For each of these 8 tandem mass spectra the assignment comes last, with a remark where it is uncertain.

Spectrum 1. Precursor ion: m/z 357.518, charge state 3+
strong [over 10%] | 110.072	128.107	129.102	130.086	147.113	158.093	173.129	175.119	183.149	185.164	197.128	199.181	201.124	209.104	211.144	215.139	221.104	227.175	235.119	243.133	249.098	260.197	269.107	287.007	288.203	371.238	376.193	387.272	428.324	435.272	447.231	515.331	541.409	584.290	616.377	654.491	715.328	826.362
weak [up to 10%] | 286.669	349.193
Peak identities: nothing assigned
Proposed sequence: unassigned

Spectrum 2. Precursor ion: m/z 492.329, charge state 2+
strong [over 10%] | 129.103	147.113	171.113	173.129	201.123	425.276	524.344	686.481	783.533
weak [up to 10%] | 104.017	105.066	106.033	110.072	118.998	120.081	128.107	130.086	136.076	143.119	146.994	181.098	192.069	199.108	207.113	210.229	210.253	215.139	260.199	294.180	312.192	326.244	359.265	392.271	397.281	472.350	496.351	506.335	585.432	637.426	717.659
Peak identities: nothing assigned
Proposed sequence: none found

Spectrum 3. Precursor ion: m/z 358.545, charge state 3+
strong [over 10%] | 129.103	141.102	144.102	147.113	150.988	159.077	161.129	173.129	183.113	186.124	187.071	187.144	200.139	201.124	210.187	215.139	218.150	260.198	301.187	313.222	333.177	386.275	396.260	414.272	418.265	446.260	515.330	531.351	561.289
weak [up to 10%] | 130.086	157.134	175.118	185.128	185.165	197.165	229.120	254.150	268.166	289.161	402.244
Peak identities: nothing assigned
Proposed sequence: none found

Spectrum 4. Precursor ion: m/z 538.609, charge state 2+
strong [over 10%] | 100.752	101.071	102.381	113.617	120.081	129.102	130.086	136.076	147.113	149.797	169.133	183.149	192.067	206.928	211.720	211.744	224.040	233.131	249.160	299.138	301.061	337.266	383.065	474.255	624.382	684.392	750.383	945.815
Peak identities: nothing assigned
Proposed sequence: unidentified

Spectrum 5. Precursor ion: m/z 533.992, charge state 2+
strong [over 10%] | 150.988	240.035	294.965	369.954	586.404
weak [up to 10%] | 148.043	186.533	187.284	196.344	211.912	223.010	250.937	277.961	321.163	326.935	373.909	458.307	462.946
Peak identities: nothing assigned
Proposed sequence: no confident match

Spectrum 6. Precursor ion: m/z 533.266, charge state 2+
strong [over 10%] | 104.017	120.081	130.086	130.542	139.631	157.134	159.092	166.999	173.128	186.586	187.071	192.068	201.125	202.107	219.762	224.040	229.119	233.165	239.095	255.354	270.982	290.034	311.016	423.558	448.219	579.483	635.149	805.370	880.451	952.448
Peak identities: 952.448 [y8], 201.125 [b2 +IS], 805.370 [b7], 130.086 [y1-NH3], 173.128 [a2]
Proposed sequence: ISSLM(ox)QENK
Match probability: 55%

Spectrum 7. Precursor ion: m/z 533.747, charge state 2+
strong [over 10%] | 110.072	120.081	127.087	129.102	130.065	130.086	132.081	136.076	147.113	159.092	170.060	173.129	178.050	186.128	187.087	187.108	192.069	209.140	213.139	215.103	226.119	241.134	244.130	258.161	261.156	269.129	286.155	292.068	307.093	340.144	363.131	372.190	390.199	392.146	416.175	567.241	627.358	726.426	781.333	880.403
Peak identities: nothing assigned
Proposed sequence: not identified

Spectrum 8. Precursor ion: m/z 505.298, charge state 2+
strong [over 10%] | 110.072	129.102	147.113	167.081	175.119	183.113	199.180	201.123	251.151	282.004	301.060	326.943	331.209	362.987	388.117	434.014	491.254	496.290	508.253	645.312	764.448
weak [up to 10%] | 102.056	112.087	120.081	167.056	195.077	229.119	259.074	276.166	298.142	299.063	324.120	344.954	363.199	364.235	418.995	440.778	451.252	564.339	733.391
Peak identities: nothing assigned
Proposed sequence: not identified

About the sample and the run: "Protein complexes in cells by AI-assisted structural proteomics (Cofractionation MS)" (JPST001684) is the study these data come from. Sample species: Bacillus subtilis subsp. subtilis str. 168. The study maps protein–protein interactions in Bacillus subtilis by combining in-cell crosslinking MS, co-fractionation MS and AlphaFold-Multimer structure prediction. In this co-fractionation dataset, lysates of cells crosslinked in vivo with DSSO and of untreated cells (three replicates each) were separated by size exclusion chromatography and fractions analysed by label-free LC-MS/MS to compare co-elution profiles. Enzymatic digestion was performed using trypsin. MS instrument: Q Exactive.